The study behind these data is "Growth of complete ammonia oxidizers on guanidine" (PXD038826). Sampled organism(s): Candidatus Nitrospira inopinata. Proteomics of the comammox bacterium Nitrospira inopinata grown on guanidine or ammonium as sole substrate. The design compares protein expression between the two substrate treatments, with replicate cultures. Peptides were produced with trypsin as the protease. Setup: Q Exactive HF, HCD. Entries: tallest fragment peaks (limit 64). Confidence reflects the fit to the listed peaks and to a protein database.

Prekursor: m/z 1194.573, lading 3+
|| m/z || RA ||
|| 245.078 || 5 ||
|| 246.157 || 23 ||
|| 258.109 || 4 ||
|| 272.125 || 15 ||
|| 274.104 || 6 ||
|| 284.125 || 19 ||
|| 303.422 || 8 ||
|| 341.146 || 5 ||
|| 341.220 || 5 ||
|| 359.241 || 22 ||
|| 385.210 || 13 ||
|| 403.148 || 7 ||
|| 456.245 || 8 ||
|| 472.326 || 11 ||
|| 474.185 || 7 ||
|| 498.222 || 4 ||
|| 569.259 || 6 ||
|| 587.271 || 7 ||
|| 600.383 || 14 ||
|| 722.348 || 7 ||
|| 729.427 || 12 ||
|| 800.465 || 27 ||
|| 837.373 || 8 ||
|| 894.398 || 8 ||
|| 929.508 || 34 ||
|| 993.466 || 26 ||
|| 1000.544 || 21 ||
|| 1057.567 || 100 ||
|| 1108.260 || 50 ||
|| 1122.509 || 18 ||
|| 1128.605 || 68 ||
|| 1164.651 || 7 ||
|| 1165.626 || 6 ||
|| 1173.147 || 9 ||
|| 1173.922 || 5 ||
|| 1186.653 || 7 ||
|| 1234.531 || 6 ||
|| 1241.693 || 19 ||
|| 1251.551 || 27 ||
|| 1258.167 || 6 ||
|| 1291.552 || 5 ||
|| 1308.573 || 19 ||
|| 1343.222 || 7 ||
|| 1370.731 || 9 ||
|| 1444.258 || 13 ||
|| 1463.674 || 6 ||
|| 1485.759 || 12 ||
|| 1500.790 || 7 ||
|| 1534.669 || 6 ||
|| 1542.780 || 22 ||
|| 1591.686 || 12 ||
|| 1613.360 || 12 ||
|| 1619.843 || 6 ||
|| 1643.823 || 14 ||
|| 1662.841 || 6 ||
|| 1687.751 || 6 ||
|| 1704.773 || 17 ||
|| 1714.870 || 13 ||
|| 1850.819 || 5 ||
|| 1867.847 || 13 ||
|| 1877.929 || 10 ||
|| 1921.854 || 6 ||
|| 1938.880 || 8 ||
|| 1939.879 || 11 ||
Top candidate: DILAE[+43.9898]HNGVEEGPEGLYATGDELAGAEAEQILAR
Match probability: 0.80
Measured neutral mass: 3580.697 Da
Peak assignments:
- 245.08: int AE[+43.9898]
- 246.16: y2
- 258.11: int EQ
- 272.13: int AEA
- 274.10: int TGD
- 284.13: int EGP
- 341.15: int GPEG
- 359.24: y3
- 403.15: int TGDE
- 472.33: y4
- 600.38: y5
- 729.43: y6
- 800.47: y7
- 837.37: b7
- 894.40: b8
- 929.51: y8
- 993.47: b9
- 1000.54: y9
- 1057.57: y10
- 1122.51: b10
- 1128.61: y11
- 1234.53: b11-NH3
- 1241.69: y12
- 1251.55: b11
- 1291.55: b12-NH3
- 1308.57: b12
- 1370.73: y13
- 1485.76: y14
- 1534.67: b14
- 1542.78: y15
- 1591.69: b15
- 1643.82: y16
- 1687.75: b16-NH3
- 1704.77: b16
- 1714.87: y17
- 1850.82: b17-NH3
- 1867.85: b17
- 1877.93: y18
- 1921.85: b18-NH3
- 1938.88: b18
- 1939.88: b18 isotope